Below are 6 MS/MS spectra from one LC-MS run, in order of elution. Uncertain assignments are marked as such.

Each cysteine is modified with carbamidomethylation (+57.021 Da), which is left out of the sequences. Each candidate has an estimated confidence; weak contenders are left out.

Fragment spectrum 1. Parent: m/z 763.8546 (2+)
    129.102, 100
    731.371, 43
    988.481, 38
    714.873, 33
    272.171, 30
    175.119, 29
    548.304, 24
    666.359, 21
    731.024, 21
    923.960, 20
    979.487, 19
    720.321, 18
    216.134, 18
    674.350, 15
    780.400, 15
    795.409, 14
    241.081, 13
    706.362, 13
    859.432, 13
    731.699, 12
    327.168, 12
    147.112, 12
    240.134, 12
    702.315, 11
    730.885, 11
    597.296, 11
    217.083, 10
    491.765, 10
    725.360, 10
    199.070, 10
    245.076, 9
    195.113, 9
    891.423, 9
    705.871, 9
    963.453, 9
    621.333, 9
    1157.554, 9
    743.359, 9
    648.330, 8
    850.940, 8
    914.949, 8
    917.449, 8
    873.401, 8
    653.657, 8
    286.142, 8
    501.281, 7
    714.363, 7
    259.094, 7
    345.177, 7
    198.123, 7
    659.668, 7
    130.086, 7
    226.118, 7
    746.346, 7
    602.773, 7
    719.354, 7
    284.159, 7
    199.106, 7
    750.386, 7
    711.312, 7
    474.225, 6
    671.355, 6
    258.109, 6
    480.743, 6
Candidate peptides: no reliable match
Observed mass: 1525.695 Da

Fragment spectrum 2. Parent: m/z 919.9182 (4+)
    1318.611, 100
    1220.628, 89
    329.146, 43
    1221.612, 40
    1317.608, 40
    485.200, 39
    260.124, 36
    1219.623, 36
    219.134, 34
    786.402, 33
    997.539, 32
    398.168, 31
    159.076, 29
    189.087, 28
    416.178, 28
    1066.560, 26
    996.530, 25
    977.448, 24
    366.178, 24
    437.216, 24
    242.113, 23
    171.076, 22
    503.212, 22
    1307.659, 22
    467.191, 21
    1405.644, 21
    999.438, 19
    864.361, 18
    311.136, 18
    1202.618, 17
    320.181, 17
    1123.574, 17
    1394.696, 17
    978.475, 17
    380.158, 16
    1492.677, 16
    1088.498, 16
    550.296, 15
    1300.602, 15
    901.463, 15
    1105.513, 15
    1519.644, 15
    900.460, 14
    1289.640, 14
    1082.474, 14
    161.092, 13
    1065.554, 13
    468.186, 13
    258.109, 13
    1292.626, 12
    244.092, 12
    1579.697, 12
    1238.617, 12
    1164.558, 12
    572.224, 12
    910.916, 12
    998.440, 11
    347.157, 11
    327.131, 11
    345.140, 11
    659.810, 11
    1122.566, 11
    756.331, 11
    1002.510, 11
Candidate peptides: none found
Observed mass: 3675.644 Da

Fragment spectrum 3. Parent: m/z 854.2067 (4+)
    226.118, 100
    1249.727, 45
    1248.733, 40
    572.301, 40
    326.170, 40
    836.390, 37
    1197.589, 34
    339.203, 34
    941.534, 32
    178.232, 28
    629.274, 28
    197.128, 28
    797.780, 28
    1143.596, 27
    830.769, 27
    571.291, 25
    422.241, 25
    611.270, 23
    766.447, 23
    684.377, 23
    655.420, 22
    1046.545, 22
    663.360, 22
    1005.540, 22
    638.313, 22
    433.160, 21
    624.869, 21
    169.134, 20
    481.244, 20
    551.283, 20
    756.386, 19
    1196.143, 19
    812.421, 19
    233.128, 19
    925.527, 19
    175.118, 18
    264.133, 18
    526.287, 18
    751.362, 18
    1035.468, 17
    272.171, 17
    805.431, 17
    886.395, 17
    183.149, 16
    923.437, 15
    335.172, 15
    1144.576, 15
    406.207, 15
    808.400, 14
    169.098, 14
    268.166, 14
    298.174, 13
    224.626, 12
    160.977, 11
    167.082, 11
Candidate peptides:
1. LQPQITMIPPSAQPPRTQT[Phospho]PPLGQTPQLGLK (10%)
2. LQPQITMIPPS[Phospho]AQPPRTQTPPLGQTPQLGLK (10%)
3. LQPQITMIPPSAQPPRT[Phospho]QTPPLGQTPQLGLK (5%)
These differ only in where the modification sits.
Observed mass: 3412.798 Da
Annotation (first sequence): 1249.727 y12 13C; 1248.733 y12; 339.203 b3; 941.534 y9; 655.420 y6; 1005.540 b9-NH3; 624.869 y12^2; 1196.143 y23-H3PO4^2; 812.421 b7; 925.527 b8

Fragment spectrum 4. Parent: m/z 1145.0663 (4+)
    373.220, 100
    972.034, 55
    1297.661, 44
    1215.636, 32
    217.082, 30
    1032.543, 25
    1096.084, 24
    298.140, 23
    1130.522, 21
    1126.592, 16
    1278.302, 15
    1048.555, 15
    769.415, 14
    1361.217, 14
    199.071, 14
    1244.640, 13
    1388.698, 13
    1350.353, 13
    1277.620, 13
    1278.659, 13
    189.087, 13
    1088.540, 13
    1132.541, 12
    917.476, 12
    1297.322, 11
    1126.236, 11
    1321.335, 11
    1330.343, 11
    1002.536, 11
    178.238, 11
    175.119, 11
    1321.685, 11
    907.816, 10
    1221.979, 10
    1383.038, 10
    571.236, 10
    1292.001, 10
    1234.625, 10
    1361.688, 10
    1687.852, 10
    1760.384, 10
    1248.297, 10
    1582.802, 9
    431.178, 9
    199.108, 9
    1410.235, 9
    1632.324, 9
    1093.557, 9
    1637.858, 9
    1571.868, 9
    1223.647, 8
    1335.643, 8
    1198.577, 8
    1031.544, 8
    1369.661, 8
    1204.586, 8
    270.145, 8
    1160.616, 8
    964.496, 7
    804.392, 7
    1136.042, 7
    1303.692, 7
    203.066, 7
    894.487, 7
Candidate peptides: unassigned
Observed mass: 4576.236 Da

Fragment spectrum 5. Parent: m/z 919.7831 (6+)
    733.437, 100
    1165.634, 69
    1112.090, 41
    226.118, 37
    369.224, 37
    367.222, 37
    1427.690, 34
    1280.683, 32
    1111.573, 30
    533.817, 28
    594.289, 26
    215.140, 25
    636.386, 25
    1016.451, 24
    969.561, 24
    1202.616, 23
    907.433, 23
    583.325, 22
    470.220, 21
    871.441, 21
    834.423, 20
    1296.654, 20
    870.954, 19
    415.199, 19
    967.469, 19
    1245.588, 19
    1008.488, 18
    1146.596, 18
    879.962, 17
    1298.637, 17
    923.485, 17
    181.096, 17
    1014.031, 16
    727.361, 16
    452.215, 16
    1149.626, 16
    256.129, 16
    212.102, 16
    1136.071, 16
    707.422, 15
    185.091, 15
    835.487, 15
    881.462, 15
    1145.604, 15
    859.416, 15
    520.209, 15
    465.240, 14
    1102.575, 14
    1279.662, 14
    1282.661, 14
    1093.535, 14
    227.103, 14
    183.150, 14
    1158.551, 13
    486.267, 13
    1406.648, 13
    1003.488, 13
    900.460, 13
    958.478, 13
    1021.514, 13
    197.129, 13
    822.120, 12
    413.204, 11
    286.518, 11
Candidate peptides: no reliable match
Observed mass: 5512.655 Da

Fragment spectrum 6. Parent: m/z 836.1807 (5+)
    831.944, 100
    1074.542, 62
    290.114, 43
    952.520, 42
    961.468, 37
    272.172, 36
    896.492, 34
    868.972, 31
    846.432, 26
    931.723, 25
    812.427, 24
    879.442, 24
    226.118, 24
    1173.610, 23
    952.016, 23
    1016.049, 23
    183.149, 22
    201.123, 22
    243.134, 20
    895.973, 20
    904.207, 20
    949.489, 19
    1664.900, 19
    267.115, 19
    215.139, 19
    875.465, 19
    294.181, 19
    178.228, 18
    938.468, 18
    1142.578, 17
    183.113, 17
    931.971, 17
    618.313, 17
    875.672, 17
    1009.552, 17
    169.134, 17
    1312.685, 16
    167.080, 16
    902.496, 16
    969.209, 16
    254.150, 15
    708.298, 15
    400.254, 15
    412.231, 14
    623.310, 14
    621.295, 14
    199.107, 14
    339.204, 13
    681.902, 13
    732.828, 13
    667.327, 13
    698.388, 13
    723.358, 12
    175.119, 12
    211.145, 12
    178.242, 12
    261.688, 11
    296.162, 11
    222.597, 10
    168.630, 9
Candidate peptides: no peptide assigned
Observed mass: 4175.867 Da

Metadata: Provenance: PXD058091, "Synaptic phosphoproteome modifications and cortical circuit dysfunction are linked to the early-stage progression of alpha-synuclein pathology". Species sampled: Mus musculus. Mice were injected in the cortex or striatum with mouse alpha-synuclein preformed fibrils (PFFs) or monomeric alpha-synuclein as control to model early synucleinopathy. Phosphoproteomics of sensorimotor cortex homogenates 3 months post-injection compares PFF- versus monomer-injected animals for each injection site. Experimental condition: strain: C57; material: sensorimotor cortex homogenate; treatment: alpha-synuclein preformed fibrils; time: 3 months post-injection; extract: phosphopeptide enrichment (PolyMAC). Proteolysis was carried out with trypsin. Fragmentation: HCD; instrument: Orbitrap Fusion Lumos.